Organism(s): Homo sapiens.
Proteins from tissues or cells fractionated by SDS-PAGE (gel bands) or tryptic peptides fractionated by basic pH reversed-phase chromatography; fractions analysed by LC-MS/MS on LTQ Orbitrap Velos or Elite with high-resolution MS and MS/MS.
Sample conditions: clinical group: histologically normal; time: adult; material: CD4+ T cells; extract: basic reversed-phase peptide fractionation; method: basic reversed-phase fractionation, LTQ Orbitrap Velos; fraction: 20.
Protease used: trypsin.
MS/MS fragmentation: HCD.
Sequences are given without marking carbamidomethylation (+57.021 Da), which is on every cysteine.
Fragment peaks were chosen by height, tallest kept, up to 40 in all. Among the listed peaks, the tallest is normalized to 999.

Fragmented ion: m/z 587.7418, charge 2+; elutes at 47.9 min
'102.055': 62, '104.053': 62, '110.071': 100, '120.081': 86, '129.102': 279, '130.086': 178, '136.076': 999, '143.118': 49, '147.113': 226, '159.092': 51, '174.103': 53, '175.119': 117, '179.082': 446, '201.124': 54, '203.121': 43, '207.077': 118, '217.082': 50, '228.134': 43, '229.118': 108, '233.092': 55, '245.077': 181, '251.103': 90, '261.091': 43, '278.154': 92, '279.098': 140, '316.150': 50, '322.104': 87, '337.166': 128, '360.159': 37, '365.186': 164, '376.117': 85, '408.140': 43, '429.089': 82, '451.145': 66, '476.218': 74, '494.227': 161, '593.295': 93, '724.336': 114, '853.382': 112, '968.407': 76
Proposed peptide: (carb)-YDEMVESMK
Estimated confidence: 0.99
Theoretical neutral mass: 1173.4682 Da; Mass error: +0.7 ppm; Cleavages seen: 8 of 8; Species: Homo sapiens; Order taken from the database: none
What each peak is: 102.055 (E immonium); 104.053 (M immonium); 129.102 (y1-18); 130.086 (y1-17); 136.076 (Y immonium); 147.113 (y1); 179.082 (a1); 201.124 (int. VE-28); 207.077 (b1); 217.082 (int. ES); 229.118 (int. VE); 245.077 (int. DE); 261.091 (int. EM); 278.154 (y2); 316.150 (int. VES); 322.104 (b2); 360.159 (int. EMV); 365.186 (y3); 376.117 (int. DEM); 451.145 (b3); 476.218 (y4-18); 494.227 (y4); 593.295 (y5); 724.336 (y6); 853.382 (y7); 968.407 (y8)